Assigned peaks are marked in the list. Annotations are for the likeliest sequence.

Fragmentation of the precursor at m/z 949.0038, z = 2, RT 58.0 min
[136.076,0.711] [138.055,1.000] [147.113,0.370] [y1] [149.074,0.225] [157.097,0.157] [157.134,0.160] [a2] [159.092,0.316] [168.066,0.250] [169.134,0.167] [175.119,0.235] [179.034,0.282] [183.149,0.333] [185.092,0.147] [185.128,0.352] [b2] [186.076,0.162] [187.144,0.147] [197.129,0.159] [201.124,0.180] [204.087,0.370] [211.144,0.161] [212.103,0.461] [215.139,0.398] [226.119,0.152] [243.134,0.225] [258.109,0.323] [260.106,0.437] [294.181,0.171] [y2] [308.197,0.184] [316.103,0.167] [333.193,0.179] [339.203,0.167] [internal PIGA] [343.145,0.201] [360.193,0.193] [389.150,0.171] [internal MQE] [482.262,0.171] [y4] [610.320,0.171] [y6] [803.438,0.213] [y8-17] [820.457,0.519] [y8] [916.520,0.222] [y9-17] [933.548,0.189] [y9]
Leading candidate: LAMQEFMILPIGASTFK, probability 0.90
PTMs: none
Chemical formula: C88H141N19O23S2
Monoisotopic mass: 1895.9889 Da
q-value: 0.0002
Observed mass: 1895.993 Da
Order taken from the database: L1-A2, M3-I8, P10-I11, G12-A13, S14-T15

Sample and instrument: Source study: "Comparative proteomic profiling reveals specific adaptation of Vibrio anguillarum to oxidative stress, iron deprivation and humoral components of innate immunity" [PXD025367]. Experimental condition: organism: Vibrio anguillarum. Cleavage enzyme: trypsin. Data were collected with HCD fragmentation on Q Exactive.